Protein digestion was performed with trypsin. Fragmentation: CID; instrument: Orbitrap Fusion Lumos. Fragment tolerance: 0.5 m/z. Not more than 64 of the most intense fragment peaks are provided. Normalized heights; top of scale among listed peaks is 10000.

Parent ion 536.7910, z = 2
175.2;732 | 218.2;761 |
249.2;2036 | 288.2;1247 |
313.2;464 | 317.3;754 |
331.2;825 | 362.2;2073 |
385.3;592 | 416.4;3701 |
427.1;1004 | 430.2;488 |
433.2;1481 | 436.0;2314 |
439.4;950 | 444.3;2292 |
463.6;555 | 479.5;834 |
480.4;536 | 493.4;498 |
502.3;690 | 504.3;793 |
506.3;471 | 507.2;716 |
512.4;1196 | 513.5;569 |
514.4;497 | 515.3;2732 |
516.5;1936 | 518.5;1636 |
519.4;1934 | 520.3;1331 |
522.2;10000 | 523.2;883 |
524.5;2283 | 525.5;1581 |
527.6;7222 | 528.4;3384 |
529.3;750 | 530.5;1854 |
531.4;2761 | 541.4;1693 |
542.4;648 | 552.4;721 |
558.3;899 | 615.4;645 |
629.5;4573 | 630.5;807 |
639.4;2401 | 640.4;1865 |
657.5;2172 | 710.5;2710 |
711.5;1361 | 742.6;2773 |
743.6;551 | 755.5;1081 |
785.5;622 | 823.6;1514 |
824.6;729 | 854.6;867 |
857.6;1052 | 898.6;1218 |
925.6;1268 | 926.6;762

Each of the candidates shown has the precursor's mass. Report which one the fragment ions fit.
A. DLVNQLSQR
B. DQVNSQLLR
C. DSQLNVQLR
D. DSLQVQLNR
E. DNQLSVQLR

C.

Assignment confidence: firm, 99%
Peak identities:
* 288.2 = y(2)
* 313.2 = b(3)-H2O
* 331.2 = b(3)
* 416.4 = y(3)
* 436.0 = y(7)++
* 444.3 = b(4)
* 479.5 = y(8)++
* 515.3 = y(4)
* 527.6 = prec-H2O++
* 541.4 = b(5)-NH3
* 542.4 = b(5)-NH3 13C
* 558.3 = b(5)
* 629.5 = y(5)
* 630.5 = y(5) 13C
* 639.4 = b(6)-H2O
* 657.5 = b(6)
* 742.6 = y(6)
* 743.6 = y(6) 13C
* 785.5 = b(7)
* 898.6 = b(8)